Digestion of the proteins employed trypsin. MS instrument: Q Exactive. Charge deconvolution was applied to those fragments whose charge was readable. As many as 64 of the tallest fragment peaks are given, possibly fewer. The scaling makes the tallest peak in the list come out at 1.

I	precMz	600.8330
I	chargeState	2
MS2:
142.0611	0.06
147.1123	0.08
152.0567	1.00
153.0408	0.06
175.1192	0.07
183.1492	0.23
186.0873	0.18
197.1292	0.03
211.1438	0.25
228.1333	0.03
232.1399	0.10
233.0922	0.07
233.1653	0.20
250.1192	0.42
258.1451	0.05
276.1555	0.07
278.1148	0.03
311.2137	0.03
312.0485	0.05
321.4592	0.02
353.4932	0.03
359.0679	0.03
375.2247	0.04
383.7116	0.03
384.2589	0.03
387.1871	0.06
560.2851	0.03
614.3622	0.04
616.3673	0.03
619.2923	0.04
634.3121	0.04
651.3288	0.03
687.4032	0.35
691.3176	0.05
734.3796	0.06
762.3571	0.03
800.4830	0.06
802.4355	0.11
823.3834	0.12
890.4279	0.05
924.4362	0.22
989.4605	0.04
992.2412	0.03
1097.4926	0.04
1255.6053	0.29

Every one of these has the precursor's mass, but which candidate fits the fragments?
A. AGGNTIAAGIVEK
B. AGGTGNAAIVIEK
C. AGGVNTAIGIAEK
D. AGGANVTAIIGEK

A, namely AGGNTIAAGIVEK.

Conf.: secure
Peak assignments:
ion	m/z
y1	147.11
b3	186.09
y2-18	258.15
y2	276.16
y3	375.22
y6	616.37
y7	687.40
y8	800.48